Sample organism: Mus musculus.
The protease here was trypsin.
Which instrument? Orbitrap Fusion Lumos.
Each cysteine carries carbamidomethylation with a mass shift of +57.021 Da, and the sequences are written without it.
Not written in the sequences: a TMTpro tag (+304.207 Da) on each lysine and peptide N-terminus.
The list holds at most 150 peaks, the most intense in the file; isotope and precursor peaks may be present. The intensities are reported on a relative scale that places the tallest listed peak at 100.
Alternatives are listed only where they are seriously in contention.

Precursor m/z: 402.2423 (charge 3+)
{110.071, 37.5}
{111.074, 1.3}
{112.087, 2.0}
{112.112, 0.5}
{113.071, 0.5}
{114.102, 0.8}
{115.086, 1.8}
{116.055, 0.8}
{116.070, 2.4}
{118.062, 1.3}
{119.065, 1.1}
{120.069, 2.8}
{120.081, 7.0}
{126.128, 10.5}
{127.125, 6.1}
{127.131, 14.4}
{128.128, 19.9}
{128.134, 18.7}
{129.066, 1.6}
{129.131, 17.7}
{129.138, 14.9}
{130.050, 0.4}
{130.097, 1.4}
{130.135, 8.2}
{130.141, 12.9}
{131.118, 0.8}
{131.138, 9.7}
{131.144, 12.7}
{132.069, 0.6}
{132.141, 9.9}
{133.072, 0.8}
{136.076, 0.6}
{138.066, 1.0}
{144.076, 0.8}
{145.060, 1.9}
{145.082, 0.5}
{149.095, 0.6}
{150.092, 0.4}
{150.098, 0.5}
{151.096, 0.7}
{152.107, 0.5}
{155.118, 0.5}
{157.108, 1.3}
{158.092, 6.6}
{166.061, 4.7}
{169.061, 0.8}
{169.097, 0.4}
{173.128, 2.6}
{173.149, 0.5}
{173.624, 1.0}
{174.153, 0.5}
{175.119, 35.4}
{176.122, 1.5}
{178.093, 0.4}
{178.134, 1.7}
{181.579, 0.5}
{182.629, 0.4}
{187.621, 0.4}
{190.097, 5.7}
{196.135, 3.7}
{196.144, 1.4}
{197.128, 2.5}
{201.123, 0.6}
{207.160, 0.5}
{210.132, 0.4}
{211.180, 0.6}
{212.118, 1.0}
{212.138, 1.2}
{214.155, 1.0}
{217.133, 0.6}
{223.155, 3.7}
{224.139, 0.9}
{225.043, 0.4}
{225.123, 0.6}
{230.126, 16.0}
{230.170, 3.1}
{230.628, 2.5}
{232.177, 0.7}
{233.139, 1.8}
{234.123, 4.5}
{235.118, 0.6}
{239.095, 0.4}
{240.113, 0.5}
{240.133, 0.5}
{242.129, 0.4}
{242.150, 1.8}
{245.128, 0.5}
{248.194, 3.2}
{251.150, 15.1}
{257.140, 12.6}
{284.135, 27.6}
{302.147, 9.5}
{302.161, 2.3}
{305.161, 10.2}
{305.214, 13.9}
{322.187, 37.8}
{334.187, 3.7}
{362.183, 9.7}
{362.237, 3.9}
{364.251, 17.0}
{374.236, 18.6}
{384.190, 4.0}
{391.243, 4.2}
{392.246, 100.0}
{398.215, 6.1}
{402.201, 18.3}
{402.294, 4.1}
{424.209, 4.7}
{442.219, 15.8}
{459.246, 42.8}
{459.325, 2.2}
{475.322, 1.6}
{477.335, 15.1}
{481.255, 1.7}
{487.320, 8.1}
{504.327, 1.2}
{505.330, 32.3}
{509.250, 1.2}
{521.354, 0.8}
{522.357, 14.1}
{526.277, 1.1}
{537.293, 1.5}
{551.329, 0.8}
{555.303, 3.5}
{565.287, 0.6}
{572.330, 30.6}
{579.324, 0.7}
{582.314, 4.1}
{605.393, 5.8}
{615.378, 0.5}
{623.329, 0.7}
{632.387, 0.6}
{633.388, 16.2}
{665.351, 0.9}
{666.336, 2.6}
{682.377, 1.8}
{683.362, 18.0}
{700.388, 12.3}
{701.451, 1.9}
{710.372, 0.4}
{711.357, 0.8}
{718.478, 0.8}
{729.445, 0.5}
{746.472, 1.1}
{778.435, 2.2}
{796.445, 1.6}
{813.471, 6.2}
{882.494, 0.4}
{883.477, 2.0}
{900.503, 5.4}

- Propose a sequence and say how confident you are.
  SLQLHFR - 0.99

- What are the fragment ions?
  392.246	b1
459.246	y3
322.187	y2
110.071	immonium H
175.119	y1
505.330	b2
572.330	y4
128.128	reporter ion
128.134	reporter ion
683.362	y5-NH3
129.131	reporter ion
364.251	a1
633.388	b3
230.126	y3++
442.219	y3-NH3
477.335	a2
251.150	LH internal
129.138	reporter ion
127.131	reporter ion
305.214	whole tag
130.141	reporter ion
131.144	reporter ion
700.388	y5
126.128	reporter ion
305.161	y2-NH3
132.141	reporter ion
131.138	reporter ion
130.135	reporter ion
487.320	b2-H2O
120.081	immonium F
158.092	y1-NH3
813.471	y6
398.215	LHF internal
127.125	reporter ion
605.393	a3
223.155	LH-CO internal
555.303	y4-NH3
230.628	y3++ isotope
112.087	immonium R-NH3
242.150	LQ internal
796.445	y6-NH3
176.122	y1 isotope
111.074	immonium H isotope
157.108	y1-H2O
746.472	b4
526.277	QLHF internal
214.155	LQ-CO internal
718.478	a4
729.445	b4-NH3
615.378	b3-H2O

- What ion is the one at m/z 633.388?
  Assignment for m/z 633.388: b3, i.e. the first 3 residues (SLQ), charge 1+.

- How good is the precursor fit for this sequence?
  Theoretical m/z = 402.2422, thus error = +0.2 ppm.

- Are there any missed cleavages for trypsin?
  No site was missed.